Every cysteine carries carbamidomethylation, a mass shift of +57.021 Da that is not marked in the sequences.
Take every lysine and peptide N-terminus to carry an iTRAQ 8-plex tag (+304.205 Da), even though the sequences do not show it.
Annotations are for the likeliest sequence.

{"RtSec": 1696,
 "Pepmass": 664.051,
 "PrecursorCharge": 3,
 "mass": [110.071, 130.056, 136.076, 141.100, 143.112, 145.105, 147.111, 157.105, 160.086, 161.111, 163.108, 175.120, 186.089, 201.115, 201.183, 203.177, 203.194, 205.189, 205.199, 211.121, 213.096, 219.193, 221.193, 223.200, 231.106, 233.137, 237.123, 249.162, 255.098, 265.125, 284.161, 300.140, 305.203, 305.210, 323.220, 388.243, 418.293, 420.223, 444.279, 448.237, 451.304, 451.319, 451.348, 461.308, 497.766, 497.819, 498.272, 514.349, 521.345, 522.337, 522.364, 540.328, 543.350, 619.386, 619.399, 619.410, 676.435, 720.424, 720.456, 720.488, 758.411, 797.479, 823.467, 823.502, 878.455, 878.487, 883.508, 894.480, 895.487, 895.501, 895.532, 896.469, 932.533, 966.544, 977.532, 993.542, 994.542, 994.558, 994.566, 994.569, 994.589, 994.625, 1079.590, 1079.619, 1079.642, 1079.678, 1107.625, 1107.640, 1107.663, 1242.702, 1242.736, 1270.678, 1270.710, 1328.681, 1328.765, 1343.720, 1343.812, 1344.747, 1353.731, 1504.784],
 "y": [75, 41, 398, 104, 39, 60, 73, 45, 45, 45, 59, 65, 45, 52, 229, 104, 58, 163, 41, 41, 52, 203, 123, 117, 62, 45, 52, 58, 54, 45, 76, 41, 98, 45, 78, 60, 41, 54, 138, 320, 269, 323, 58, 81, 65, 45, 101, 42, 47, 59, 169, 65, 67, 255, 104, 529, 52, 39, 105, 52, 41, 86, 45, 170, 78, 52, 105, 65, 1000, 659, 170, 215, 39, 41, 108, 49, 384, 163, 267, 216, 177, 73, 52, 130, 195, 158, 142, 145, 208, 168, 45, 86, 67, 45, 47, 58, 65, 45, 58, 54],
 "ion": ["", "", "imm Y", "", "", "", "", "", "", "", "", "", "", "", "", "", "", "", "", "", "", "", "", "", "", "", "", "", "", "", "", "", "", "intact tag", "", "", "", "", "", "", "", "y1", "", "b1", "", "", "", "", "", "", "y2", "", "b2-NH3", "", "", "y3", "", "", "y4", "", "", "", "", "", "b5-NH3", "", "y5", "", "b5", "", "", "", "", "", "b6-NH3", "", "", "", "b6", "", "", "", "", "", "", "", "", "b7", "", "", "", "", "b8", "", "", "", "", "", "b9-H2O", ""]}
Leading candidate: RVYGDVIYTPAK
Confidence: 99%
PTMs: only the fixed ones
Molecular formula: C78[13C]14H148N22[15N]2O24
Monoisotopic mass: 1989.1509 Da
Share of listed intensity explained: 29%
Backbone bonds with an ion: 8 of 11
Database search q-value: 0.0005
Precursor neutral mass: 1989.131 Da
Residues the ladder does not order: V2-D5

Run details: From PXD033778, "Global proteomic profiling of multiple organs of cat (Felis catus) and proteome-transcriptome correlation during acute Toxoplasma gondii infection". Derived from Felis catus. Sample details: time: 7 days post-infection. Enzymatic digestion was performed using trypsin. Instrument for these spectra: TripleTOF 5600.